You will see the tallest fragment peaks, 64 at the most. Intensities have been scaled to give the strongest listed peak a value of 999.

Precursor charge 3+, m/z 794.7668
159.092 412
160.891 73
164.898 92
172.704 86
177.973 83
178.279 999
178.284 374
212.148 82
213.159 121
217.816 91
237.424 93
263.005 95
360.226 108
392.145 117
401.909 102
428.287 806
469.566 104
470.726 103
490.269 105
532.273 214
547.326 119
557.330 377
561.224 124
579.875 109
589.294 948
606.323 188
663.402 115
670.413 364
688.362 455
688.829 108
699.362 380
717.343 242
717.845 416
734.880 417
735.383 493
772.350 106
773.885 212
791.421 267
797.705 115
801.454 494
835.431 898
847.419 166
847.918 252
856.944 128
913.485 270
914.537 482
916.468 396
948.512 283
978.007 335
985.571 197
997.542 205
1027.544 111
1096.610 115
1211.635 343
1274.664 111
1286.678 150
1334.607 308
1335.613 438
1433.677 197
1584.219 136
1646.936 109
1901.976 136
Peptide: RVAILGGGDSAVDWALMLEPIAK (prob. 90%)
Modified residues: none | Formula: C107H176N28O31S | Calculated mass: 2381.2777 Da | Intensity explained: 41% | Bonds covered: 9 of 22 | Protein: Ferredoxin--NADP reductase 2 (yumC, O05268) | Location: 156-178 | Neutral mass: 2381.279 Da | Order not fixed by the main ion series: R1-A11, P20-K23
Annotated peaks:
y4: 428.287
y7: 801.454
b15++ iso1: 735.383
y8: 914.537
b15++: 734.880
imm W: 159.092
b14++: 699.362
y5: 557.330
y6: 670.413
b13: 1211.635
b19++: 978.007
b18++: 913.485
b16++: 791.421
b11: 997.542
y9: 985.571
b13++: 606.323
y11: 1286.678
b17++: 856.944
b12: 1096.610
b11-H2O++: 490.269

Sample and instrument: The sample was sourced from Bacillus subtilis subsp. subtilis str. 168. Sample conditions: strain: 168; material: cells, soluble proteome; treatment: in-cell crosslinking with DSSO; extract: crosslinked peptides enriched by cation exchange and size exclusion chromatography. The protease used was trypsin. Acquired on Orbitrap Fusion Lumos.